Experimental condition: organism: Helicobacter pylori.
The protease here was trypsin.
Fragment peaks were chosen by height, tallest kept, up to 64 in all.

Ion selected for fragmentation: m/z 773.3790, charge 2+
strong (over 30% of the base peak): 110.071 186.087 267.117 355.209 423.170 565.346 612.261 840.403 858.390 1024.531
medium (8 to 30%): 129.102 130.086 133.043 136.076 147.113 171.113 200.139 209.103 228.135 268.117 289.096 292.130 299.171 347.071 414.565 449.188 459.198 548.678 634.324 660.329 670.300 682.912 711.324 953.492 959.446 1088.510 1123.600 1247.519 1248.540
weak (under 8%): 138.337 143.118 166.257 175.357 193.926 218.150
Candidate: MYQVAIC[+57.0215]DPIHAK - near certain, 99%
PTMs: carbamidomethylation on C7; Calculated mass: 1544.7480 Da; Explained intensity: 56%; Bonds covered: 8 of 12; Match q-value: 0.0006; Neutral mass: 1544.743 Da
Annotation: 147.11: y1+ | 218.15: y2+ | 355.21: y3+ | 565.35: y5+ | 840.40: y7+ | 953.49: y8+ | 1024.53: y9+ | 1123.60: y10+ | 423.17: b3+ | 129.10: y1-H2O+ | 130.09: y1-NH3+ | 200.14: y2-H2O+ | 267.12: a2+ | 143.12: int. VA-CO | 171.11: int. VA | 209.10: int. HA | 228.14: int. QV | 292.13: int. YQ | 299.17: int. QVA | 110.07: imm H | 133.04: imm C(cam) | 136.08: imm Y